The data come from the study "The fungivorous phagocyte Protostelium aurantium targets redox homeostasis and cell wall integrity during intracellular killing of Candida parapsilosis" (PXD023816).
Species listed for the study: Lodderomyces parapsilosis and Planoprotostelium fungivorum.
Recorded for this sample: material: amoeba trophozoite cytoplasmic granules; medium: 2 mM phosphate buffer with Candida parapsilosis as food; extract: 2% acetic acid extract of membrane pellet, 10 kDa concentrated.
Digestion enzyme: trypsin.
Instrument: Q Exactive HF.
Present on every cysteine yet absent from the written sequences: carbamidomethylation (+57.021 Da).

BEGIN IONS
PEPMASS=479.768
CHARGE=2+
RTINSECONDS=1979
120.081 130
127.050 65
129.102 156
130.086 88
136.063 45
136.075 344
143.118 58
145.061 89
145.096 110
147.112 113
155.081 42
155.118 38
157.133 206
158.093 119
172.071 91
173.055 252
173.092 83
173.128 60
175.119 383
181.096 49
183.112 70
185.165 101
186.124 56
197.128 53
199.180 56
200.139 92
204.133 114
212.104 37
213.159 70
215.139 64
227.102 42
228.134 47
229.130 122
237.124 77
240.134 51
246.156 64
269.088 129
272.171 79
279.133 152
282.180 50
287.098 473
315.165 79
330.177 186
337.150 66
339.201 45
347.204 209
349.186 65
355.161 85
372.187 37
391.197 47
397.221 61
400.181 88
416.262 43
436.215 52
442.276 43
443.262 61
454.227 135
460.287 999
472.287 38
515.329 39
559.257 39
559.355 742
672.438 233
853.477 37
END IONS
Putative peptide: DGNLVITAR [very strong, 99%]
Modifications: none
Elemental formula: C40H71N13O14
Monoisotopic mass: 957.5243 Da
Share of listed intensity explained: 63%
Bonds covered: 7 of 8
Source protein: Beta-1,3(4)-glucanase LIC1 (PROFUN_02007, A0A2P6NB51)
Residues: 70-78
Order not fixed by the main ion series: D1-G2
Matched peaks:
145.061  a2
145.096  int(TA-CO)
155.081  int(TA-H2O)
158.093  y1-NH3
172.071  int(GN)
173.055  b2
173.092  int(TA)
175.119  y1
185.165  int(LV-CO)
197.128  int(IT-H2O)
200.139  int(NL-CO)
213.159  int(LV)
215.139  int(IT)
228.134  int(NL)
229.130  y2-NH3
246.156  y2
269.088  b3-H2O
287.098  b3
330.177  y3-NH3
347.204  y3
372.187  a4
400.181  b4
442.276  y4-H2O
443.262  y4-NH3
460.287  y4
559.355  y5
672.438  y6